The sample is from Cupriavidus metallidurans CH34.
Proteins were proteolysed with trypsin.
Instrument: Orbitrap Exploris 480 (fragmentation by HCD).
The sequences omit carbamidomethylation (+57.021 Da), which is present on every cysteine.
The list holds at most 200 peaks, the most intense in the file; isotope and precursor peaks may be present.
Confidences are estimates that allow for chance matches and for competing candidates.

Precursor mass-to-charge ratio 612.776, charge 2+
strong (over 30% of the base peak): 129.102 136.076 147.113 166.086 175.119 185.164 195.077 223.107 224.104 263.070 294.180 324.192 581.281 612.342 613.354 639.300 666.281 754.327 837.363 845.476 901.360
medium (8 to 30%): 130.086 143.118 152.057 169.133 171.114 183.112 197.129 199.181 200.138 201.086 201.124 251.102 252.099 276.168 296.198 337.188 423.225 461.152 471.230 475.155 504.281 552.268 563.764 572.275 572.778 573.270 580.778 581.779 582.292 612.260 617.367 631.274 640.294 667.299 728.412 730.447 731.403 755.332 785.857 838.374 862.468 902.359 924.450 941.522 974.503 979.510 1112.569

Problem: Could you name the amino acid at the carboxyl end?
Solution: K, lysine.

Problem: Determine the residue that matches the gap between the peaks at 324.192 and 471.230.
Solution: The gap comes to 147.038. The residue that fits is methionine (M) with oxidation, residue mass 147.035.

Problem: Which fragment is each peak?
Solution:
y1-H2O: 129.10
y1-NH3: 130.09
y1: 147.11
a2: 197.13
y2: 294.18
a3: 296.20
b3: 324.19
y3: 423.23
int(DSEE): 461.15
b4: 471.23
y4: 552.27
prec-CH4SO^2: 580.78
y5: 639.30
y6: 754.33
y6 13C: 755.33
y7-CH4SO: 837.36
y7-CH4SO 13C: 838.37
y7: 901.36
y7 13C: 902.36

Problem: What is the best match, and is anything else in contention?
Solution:
* [Gln->pyro-Glu]-QLVM[Oxidation]DSEEFK (confidence 0.99)

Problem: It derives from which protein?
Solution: Transcriptional regulator of Polyhydroxyalkanoate synthesis (Repressor) (phaR, Q1LNN4), residues 36 to 45.

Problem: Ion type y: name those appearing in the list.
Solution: y1, y2, y3, y4, y5, y6 and y7.

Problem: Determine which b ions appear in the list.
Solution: b3 and b4.

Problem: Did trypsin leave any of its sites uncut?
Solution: None were missed.